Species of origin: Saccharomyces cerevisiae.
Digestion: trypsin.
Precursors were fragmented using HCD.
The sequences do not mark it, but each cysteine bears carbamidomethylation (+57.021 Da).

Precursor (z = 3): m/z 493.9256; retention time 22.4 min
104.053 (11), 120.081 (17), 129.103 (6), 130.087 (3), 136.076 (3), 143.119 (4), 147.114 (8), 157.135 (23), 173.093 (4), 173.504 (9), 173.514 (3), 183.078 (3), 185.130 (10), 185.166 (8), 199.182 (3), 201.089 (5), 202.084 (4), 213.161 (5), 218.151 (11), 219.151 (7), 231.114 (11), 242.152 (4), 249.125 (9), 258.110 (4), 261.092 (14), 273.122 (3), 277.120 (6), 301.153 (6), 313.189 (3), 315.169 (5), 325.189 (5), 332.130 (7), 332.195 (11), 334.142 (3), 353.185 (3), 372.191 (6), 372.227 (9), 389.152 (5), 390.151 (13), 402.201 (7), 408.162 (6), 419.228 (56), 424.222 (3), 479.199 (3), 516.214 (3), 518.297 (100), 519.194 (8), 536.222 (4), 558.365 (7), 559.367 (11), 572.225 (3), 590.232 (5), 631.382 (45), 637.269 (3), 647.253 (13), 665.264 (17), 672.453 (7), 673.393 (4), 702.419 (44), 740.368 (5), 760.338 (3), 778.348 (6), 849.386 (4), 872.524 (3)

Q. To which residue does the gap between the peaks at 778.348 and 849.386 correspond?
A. Observed difference: 71.038. Matching residue: alanine (A). Residue mass: 71.037.

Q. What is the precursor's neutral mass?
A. It is 1478.755 Da, since (m/z − 1.00728) × 3 gives that value.

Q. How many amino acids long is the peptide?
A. 14 residues long.

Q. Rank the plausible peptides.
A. EFMEAGIAIVSNAK (0.99)

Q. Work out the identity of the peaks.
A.
147.114  y1 +K
218.151  y2 +A
332.195  y3 +N
419.228  y4 +S
518.297  y5 +V
631.382  y6 +I
702.419  y7 +A
872.524  y9 +GI
277.120  b2 +EF
408.162  b3 +M
665.264  b6 +EAG
778.348  b7 +I
849.386  b8 +A
129.103  y1-18
130.087  y1-17
315.169  y3-17
402.201  y4-17
390.151  b3-18
519.194  b4-18
590.232  b5-18
647.253  b6-18
760.338  b7-18
249.125  a2
637.269  a6
157.135  IA-28 internal
173.093  EA-28 internal
183.078  EA-18 internal
185.130  IA internal
185.166  IV-28 internal
201.089  EA internal
202.084  SN internal
213.161  IV internal
242.152  AGI internal
258.110  EAG internal
261.092  ME internal
273.122  SNA internal
301.153  VSN internal
313.189  AGIA internal
332.130  MEA internal
372.191  VSNA internal
389.152  MEAG internal
479.199  FMEA internal
104.053  imm M
120.081  imm F

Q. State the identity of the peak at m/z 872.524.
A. It is y9 at m/z 872.524: the last 9 residues (GIAIVSNAK), charge 1+.

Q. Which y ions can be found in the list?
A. y1, y2, y3, y4, y5, y6, y7 and y9.

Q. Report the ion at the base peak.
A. The identity of the m/z 518.297 peak is y5: the last 5 residues (VSNAK), charge 1+.

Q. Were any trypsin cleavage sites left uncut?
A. Zero missed sites.